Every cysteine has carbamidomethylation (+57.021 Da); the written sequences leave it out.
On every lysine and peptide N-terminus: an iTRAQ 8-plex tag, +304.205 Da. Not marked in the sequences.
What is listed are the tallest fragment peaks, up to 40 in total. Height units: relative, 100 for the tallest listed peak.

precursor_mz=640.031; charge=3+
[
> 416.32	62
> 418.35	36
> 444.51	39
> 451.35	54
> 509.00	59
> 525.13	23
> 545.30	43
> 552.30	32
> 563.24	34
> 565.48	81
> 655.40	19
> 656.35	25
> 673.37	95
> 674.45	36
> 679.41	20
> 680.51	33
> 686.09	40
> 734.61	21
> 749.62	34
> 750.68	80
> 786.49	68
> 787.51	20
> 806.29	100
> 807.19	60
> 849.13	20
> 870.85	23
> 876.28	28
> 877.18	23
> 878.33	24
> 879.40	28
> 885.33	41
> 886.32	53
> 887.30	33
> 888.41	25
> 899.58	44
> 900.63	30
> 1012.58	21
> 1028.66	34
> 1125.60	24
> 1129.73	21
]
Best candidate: DFINW[Dioxidation]LIQTK
Estimated confidence: 0.30
Not ruled out: none close
Neutral mass: 1917.071 Da
Annotated peaks:
- 451.35: y1
- 552.30: y2
- 1012.58: b5
- 1125.60: b6
- 734.61: b9++
- 563.24: y6++ or b6++
- 680.51: y3 or b3

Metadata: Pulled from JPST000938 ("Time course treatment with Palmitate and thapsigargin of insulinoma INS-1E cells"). Sample species: Rattus rattus. The digest was prepared with trypsin. Instrument and fragmentation method: LTQ Orbitrap Velos, CID. The fragment scans are low resolution (about ±0.5 m/z).